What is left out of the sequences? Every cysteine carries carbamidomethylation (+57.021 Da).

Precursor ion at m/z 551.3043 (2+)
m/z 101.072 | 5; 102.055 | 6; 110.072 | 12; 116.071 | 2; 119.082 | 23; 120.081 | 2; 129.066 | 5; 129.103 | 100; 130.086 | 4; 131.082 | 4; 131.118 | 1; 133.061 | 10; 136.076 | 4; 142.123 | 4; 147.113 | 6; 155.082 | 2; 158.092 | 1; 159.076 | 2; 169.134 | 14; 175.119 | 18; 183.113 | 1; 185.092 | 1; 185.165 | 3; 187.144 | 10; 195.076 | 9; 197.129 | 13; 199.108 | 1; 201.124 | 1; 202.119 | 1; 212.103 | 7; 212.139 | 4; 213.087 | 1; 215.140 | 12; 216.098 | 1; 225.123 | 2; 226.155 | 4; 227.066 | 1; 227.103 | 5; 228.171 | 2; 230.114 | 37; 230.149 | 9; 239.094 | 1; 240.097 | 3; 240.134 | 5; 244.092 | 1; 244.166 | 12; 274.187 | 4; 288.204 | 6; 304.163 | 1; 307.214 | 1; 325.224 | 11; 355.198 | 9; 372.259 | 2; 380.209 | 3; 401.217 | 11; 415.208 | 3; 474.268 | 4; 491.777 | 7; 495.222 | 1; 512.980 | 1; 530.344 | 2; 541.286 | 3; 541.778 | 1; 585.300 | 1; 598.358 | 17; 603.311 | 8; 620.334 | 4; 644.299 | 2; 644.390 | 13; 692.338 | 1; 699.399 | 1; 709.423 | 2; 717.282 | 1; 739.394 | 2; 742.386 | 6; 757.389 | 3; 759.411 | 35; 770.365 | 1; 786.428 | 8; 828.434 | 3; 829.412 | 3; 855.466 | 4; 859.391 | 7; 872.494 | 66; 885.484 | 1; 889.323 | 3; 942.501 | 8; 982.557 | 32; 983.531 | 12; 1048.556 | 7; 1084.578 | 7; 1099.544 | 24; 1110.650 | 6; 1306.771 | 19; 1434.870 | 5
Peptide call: TQIDNNKLR
How sure: 99%
Modifications: none | Chemical formula: C45H80N16O16 | Calculated monoisotopic mass: 1100.5938 Da | Precursor mass error: +0.2 ppm | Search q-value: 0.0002 | Protein's organism: Trypanosoma brucei | Neutral mass: 1100.594 Da
Peak labels: y7 = 872.494; b2 = 230.114; y6 = 759.411; y8-H2O = 982.557; y1 = 175.119; y5 = 644.390; y8-NH3 = 983.531; y8-H2O(2+) = 491.777; b2-H2O = 212.103; y6-NH3 = 742.386; y2 = 288.204; immonium Q = 101.072; y7-NH3 = 855.466; y6(2+) = 380.209; y4 = 530.344; y1-NH3 = 158.092; a2 = 202.119; b2-NH3 = 213.087

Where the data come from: Species: Trypanosoma brucei. Experimental condition: material: cells; time: bloodstream form. Proteolysis was carried out with trypsin. Spectra were acquired on Q Exactive. Where isotope peaks gave a fragment's charge, it was converted to its singly charged m/z.